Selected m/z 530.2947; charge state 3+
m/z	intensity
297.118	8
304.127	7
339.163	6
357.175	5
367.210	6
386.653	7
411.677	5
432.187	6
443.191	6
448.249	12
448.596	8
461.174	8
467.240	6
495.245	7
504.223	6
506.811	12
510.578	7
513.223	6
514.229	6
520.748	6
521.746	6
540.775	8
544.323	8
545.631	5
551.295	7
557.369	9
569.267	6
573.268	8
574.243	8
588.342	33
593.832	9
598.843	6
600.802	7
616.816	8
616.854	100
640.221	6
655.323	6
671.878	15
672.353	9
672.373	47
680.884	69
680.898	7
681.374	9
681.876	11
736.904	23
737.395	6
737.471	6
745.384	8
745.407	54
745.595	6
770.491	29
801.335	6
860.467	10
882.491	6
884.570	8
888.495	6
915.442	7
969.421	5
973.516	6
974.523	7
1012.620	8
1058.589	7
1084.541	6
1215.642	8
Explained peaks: 557.369 [y(5)], 770.491 [y(7) +GR], 1012.620 [y(9) +EI], 506.811 [y(9)^2], 588.342 [y(10)^2 +Y], 616.854 [y(11)^2 +G], 680.884 [y(12)^2 +Q], 745.407 [y(13)^2 +E], 357.175 [b(3) +VEQ], 671.878 [y(12)-H2O^2], 672.373 [y(12)-NH3^2], 339.163 [b(3)-H2O]
Likeliest peptide: VEQGYEIGRPSLIK, probability 0.99
PTMs: none; Matched intensity: 50%; Bonds covered: 7 of 13; From protein: PhzF family phenazine biosynthesis protein (NEF87_003859, A0ABY6HVN8); Residues: 245-258; Organism: Candidatus Lokiarchaeum

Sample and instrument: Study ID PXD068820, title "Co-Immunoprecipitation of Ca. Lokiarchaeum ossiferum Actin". organism=Candidatus Lokiarchaeum ossiferum. The sample was digested using trypsin. MS/MS acquired on timsTOF HT.